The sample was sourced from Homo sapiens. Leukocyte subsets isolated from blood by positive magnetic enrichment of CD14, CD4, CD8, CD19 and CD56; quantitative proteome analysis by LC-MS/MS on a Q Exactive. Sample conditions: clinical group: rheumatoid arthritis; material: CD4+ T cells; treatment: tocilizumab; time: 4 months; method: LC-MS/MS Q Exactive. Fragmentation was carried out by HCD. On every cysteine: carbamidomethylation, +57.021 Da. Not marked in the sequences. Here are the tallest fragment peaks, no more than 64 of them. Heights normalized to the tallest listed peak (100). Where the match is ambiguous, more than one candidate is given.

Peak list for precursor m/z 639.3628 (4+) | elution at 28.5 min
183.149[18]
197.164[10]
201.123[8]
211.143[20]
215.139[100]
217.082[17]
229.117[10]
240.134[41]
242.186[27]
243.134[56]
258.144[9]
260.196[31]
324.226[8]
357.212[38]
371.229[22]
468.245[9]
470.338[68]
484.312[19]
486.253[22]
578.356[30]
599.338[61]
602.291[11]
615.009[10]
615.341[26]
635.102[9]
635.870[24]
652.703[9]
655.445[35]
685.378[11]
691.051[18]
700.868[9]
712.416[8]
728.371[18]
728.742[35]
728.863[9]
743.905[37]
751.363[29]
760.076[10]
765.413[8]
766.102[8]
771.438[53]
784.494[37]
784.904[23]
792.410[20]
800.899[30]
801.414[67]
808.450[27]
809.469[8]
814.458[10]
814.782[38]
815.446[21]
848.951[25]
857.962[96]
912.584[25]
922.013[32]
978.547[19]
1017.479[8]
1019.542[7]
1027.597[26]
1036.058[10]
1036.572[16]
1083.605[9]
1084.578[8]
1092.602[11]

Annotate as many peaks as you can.
183.15 PL-CO internal
201.12 LD-CO internal
211.14 PL internal
215.14 a_2
217.08 SE internal
229.12 LD internal
240.13 EK-H2O internal
242.19 y_2-H2O
243.13 b_2
258.14 EK internal
260.20 y_2
324.23 PLL internal
357.21 KLD internal
371.23 b_3
470.34 y_4
484.31 b_4
486.25 EKLD internal
578.36 y_10++
599.34 b_5
615.01 y_16+++
635.10 precursor-NH3++++
635.87 y_11++
652.70 y_17+++
655.45 y_6
691.05 y_18+++
712.42 b_6
728.74 y_19+++
743.91 y_13++
771.44 y_20+++
784.49 y_7
792.41 y_14-H2O++
801.41 y_14++
814.46 y_21+++
848.95 y_15-H2O++
857.96 y_15++
912.58 y_8
922.01 y_16++
978.55 y_17++
1027.60 y_9
1036.06 y_18++
1083.61 y_19-H2O++
1092.60 y_19++

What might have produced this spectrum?
* IEKLDIKLDSEDKDKEGKPLLK (high)

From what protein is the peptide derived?
Elongation factor 2 (EEF2, P13639), residues 316 to 337.

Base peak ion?
The ion observed at m/z 215.139 is a_2. It represents the first 2 residues (IE), charge 1+, minus CO.